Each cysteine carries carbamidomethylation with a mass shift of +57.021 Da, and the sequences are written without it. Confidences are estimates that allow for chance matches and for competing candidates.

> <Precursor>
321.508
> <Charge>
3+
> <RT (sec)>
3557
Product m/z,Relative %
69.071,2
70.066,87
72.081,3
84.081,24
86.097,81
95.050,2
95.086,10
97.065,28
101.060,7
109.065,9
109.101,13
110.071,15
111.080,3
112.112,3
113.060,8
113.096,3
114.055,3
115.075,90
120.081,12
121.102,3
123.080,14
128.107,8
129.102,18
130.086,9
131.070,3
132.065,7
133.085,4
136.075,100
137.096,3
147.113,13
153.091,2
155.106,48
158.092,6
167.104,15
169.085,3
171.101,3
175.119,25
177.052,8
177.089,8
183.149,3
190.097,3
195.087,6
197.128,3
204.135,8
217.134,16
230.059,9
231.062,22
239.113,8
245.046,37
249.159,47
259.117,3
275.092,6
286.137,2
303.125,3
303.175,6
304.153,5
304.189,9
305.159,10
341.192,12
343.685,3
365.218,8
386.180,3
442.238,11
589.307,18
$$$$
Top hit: YIPFTHGK (confidence 99%)
Modified residues: none | Formula: C47H67N11O11 | Matched intensity: 50% | Bond coverage: 6 of 7 | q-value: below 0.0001 | Taxon: Mus musculus | Observed mass: 961.502 Da
Peak assignments: 147.113: y1 +K, 204.135: y2 +G, 341.192: y3 +H, 171.101: y3++, 442.238: y4 +T, 589.307: y5 +F, 343.685: y6++ +P, 129.102: y1-H2O, 130.086: y1-NH3, 249.159: a2, 195.087: internal-HG, 239.113: internal-TH, 386.180: internal-FTH, 70.066: P immonium, 84.081: K-NH3 immonium, 86.097: L/I immonium, 110.071: H immonium, 120.081: F immonium, 136.075: Y immonium

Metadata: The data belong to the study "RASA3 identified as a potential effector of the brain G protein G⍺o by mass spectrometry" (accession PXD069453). The sample comes from Mus musculus. The sample: material: whole brain lysate immunoprecipitate; treatment: control IgG IP; extract: gel plug in-gel tryptic digest. The protein sample was treated with trypsin for digestion. The measurements were made on Q Exactive Plus.